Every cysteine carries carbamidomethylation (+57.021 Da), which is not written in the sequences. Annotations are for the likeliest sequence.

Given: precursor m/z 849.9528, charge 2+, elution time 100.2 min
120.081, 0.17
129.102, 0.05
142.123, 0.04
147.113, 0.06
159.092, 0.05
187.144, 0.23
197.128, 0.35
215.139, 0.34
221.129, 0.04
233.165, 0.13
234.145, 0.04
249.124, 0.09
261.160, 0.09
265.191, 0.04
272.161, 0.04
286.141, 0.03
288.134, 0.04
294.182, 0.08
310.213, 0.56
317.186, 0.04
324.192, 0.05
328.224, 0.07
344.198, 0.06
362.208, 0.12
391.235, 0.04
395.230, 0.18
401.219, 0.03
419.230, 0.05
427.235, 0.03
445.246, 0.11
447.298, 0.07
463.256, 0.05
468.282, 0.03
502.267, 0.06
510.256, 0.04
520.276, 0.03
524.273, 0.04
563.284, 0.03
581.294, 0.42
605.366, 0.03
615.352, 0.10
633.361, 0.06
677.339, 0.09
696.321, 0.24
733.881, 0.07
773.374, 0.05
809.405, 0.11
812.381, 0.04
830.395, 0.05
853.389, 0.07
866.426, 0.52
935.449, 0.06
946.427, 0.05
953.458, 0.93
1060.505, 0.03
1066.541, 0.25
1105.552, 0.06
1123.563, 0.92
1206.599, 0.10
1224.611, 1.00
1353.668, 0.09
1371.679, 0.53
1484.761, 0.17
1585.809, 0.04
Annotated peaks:
- y1 +K, 147.113
- y2 +F, 294.182
- y3 +T, 395.230
- y4 +E, 524.273
- y5 +G, 581.294
- y6 +D, 696.321
- y7 +L, 809.405
- y8 +G, 866.426
- y9 +S, 953.458
- y10 +L, 1066.541
- y11 +G, 1123.563
- y12 +T, 1224.611
- y13 +F, 1371.679
- y14 +L, 1484.761
- y15 +T, 1585.809
- b2 +IT, 215.139
- b3 +L, 328.224
- b6 +FTG, 633.361
- y1-H2O, 129.102
- y5-H2O, 563.284
- y9-H2O, 935.449
- y11-H2O, 1105.552
- y12-H2O, 1206.599
- y13-H2O, 1353.668
- y13-H2O²⁺, 677.339
- y14-H2O²⁺, 733.881
- b2-H2O, 197.128
- b3-H2O, 310.213
- b6-H2O, 615.352
- a2, 187.144
- a6, 605.366
- FT-CO internal, 221.129
- LF-CO internal, 233.165
- FT internal, 249.124
- LF internal, 261.160
- TGL internal, 272.161
- GLD internal, 286.141
- TLF-H2O internal, 344.198
- TLF internal, 362.208
- LFTG internal, 419.230
- TLFT internal, 463.256
- imm. F, 120.081
Best candidate: ITLFTGLSGLDGETFK [confident, 99%]
Theoretical neutral mass: 1697.8876 Da
Error: +2.0 ppm
Share of listed intensity explained: 89%
Backbone bonds with an ion: 15 of 15
Source protein: Arginine decarboxylase (TGME49_280700, A0A125YK43)
Position in protein: 881-896
Species: Toxoplasma gondii

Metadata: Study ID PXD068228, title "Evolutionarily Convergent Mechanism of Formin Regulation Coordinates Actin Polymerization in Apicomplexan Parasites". This sample is of Toxoplasma gondii ME49 origin. Digestion enzyme: trypsin. Instrument | Orbitrap Eclipse.